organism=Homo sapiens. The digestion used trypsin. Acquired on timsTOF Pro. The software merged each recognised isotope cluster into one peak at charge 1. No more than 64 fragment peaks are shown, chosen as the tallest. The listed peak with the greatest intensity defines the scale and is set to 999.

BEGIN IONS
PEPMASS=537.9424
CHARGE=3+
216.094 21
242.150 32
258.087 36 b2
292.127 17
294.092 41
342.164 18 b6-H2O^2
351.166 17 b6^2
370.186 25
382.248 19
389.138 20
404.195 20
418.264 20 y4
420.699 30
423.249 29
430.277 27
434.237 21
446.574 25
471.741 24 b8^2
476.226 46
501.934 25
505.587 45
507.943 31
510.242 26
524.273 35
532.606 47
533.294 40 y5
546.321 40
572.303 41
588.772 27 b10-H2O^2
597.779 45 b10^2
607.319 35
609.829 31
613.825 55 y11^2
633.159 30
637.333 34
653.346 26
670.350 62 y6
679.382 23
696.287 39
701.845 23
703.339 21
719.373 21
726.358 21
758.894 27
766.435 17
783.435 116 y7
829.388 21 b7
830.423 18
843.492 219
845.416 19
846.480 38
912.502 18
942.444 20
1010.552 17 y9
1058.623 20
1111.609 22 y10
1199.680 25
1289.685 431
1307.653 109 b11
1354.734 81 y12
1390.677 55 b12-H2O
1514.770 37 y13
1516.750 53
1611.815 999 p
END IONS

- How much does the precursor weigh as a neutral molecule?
  M = (m/z − 1.00728) × 3 = 1610.805 Da.

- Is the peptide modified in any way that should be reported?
  Yes, namely carbamidomethylation on C2.

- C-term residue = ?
  Lysine (K)

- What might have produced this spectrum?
  PC[Carbamidomethyl]KDTVQIHDITGK, probability 99%

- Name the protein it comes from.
  Fibrinogen gamma chain (FGG, P02679), residues 164 to 177.

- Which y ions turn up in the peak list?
  y4, y5, y6, y7, y9, y10, y11, y12 and y13.